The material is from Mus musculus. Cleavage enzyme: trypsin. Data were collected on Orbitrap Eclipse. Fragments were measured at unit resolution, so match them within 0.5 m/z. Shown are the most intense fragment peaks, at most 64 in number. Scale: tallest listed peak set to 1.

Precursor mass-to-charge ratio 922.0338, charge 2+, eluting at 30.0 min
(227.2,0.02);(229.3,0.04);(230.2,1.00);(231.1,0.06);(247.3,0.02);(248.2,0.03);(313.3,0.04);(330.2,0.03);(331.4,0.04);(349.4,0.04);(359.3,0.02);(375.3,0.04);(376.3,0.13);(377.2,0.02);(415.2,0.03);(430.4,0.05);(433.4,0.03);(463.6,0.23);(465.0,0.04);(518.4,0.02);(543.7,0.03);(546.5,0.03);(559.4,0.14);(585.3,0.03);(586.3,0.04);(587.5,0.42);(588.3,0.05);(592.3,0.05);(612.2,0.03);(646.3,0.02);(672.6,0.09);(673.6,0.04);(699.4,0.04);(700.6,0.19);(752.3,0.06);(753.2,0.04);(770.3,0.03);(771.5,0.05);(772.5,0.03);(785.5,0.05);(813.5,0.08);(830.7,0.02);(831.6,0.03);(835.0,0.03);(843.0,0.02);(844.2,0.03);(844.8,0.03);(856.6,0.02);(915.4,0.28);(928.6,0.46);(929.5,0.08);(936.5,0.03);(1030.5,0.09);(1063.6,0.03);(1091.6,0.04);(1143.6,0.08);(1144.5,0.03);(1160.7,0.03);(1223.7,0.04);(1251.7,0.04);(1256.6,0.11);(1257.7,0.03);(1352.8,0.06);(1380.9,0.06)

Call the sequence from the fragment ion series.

The precursor ion (m/z 922.0338, charge 2+) has a neutral mass of 1842.053 Da.

The y-ion series, read from the C-terminus, with a start of 19.018 (water plus a proton):
y1 376.3: +357.3 = K(+229.16)
y3 592.3: +216.0 = a mass that would fit D + T, or E + S
y4 752.3: +160.0 = C(+57.02)
y5 915.4: +163.1 = Y
y6 1030.5: +115.1 = D
y7 1143.6: +113.1 = L/I
y8 1256.6: +113.0 = L/I
Spacing between the final y ion and MH+: 586.5 = K(+229.16) with the terminal +229.16

Take a proton (1.007) as the start and read the b series from the N-terminus:
b1 587.5: +586.5 = K(+229.16) with the terminal +229.16
b2 700.6: +113.1 = L/I
b3 813.5: +112.9 = L/I
b4 928.6: +115.1 = D
b5 1091.6: +163.0 = Y
b6 1251.7: +160.1 = C(+57.02)
b7 1380.9: +129.2 = E
Gap from the last b ion to MH+ - H2O: 444.1 = a mass that would fit K(+229.16) + S

Between the cleavages of b 1380.9 and y 376.3, by the precursor mass: 86.9 = S

The peptide matched here is [+229.1629]-K[+229.1629]LLDYC[+57.0215]ESK[+229.1629]; its mass is calculated as 1842.053 Da. The masses do not tell L from I, so that choice is not read from the ladders.

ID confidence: 0.99
Peak identities:
y1 376.3
y3 592.3
y4 752.3
y5 915.4
y6 1030.5
y7 1143.6
y8 1256.6
b1 587.5
b2 700.6
b3 813.5
b4 928.6
b5 1091.6
b6 1251.7
b7 1380.9
y1-NH3 359.3
a1 559.4
a2 672.6
a3 785.5
a6 1223.7
a7 1352.8
y1 13C 377.2
b1 13C 588.3
y4 13C 753.2
b4 13C 929.5
y7 13C 1144.5
y8 13C 1257.7